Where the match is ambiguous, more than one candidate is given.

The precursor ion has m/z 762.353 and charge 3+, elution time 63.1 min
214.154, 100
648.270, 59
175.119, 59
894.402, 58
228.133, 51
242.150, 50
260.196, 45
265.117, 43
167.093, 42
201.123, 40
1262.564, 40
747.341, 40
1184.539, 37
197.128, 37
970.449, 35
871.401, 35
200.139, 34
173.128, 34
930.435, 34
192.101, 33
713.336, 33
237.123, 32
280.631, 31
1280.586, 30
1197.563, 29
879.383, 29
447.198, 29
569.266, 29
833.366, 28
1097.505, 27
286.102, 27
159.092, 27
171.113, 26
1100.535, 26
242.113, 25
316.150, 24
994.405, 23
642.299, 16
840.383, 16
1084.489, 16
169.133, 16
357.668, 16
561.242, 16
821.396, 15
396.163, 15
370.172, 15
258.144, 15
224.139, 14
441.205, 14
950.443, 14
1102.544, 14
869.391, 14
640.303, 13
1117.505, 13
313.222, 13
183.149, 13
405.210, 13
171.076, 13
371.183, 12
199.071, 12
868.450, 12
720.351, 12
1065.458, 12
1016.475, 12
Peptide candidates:
- YTPSGQAGAAASESLFVSNH[Carbamidomethyl]AY (40%)
Measured neutral mass: 2284.037 Da
Matched peaks: 447.20 = y3 | 561.24 = y4 | 648.27 = y5 | 747.34 = y6 | 894.40 = y7 | 265.12 = b2 | 833.37 = b9 | 237.12 = a2

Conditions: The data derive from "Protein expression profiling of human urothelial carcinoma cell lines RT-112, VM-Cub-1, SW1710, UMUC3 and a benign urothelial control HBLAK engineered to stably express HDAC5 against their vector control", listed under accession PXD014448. Sample source (organism): Homo sapiens. The sample: strain: RT-112; material: cultured cells; genotype: HDAC5 overexpression (lentiviral); health: urothelial carcinoma; medium: DMEM GlutaMAX with 10% fetal calf serum. The digest was prepared with trypsin. Precursors were fragmented using HCD; instrument: Q Exactive.